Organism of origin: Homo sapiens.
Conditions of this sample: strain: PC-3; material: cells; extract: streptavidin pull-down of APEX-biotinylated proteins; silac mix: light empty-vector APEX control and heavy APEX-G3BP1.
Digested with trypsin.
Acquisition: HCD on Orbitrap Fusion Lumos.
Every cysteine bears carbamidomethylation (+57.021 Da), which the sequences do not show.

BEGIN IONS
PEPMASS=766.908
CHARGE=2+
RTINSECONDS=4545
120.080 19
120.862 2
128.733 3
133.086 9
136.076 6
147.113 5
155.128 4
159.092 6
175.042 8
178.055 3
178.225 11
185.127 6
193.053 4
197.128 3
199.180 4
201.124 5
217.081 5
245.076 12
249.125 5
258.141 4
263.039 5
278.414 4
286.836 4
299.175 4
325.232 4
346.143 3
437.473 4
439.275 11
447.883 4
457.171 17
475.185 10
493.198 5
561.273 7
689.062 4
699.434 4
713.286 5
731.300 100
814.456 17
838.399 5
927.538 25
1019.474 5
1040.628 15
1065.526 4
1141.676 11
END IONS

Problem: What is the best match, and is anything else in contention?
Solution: {"EDFTLLDFINAVK[Label:13C(6)15N(2)]": "almost certain"}

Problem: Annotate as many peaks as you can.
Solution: 120.080 [immonium F]; 155.128 [y1]; 217.081 [a2]; 245.076 [b2]; 325.232 [y3]; 439.275 [y4]; 475.185 [b4-H2O]; 493.198 [b4]; 699.434 [y6]; 814.456 [y7]; 927.538 [y8]; 1040.628 [y9]; 1141.676 [y10]